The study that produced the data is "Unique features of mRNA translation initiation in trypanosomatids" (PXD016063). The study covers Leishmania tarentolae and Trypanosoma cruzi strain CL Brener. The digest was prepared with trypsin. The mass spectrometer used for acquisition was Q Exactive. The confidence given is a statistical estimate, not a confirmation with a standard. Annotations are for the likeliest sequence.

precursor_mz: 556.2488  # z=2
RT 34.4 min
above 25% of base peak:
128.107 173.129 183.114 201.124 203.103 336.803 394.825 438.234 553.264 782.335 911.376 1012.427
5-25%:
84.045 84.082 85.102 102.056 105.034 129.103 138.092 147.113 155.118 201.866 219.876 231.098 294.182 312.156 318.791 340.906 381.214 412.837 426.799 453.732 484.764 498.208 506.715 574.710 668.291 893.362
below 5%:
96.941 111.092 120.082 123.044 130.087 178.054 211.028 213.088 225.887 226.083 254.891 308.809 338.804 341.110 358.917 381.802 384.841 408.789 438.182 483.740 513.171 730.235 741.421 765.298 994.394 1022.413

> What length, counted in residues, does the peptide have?
Its length is 10 residues.

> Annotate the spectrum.
84.05 is E-18 immonium, 84.08 is K-17 immonium, 102.06 is E immonium, 120.08 is F immonium, 129.10 is y1-18, 130.09 is y1-17, 147.11 is y1, 173.13 is a2, 183.11 is b2-18, 201.12 is b2, 203.10 is TE-28 internal, 213.09 is TE-18 internal, 231.10 is TE internal, 294.18 is y2, 312.16 is b3-18, 381.21 is y3, 438.23 is y4, 498.21 is y9-17(2+), 506.72 is y9(2+), 553.26 is y5, 668.29 is y6, 782.34 is y7, 893.36 is y8-18, 911.38 is y8, 1012.43 is y9

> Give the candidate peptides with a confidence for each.
VTENDDGSFK
ID confidence: high

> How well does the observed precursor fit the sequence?
Computed m/z 556.2487, giving +0.1 ppm error.

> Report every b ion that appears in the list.
b2.

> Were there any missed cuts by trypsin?
No missed sites.